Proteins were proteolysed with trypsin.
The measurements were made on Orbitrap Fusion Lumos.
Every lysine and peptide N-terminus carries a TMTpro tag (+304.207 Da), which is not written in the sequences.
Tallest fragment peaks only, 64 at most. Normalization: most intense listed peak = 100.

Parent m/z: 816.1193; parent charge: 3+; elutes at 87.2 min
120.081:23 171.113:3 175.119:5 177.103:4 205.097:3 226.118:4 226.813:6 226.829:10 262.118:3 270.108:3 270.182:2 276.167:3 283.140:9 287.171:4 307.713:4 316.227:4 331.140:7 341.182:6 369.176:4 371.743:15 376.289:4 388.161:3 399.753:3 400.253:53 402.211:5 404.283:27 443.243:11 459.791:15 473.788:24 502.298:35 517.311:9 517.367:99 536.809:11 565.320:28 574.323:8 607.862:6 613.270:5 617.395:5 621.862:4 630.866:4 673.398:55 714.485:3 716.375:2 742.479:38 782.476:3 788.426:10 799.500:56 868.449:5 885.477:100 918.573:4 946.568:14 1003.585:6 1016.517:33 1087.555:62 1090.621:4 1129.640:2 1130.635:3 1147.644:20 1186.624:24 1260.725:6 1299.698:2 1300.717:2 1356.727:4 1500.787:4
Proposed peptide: VLPQGFGSGLVAMPDGVLQTR
Reliability: 99%
Formula: C103[13C]7H181N27[15N]2O31S; Error: -0.6 ppm; Backbone bonds with an ion: 17 of 20; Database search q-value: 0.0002; Measured neutral mass: 2445.336 Da
What each peak is: 175.119 y1, 276.167 y2, 517.311 y4, 673.398 y6, 788.426 y7, 885.477 y8, 443.243 y8++, 1016.517 y9, 1087.555 y10, 1186.624 y11, 1299.698 y12, 1356.727 y13, 1500.787 y15, 404.283 b1, 517.367 b2, 742.479 b4, 799.500 b5, 946.568 b6, 1003.585 b7, 1090.621 b8, 1147.644 b9, 1260.725 b10, 868.449 y8-NH3, 782.476 b5-NH3, 1129.640 b9-H2O, 376.289 a1, 714.485 a4, 918.573 a6, 171.113 int. GL, 177.103 int. GF-CO, 205.097 int. GF, 226.118 int. PQ, 262.118 int. GFG, 270.108 int. PDG, 270.182 int. GLV, 283.140 int. PQG, 369.176 int. PDGV, 120.081 F immonium, 1130.635 b9-H2O isotope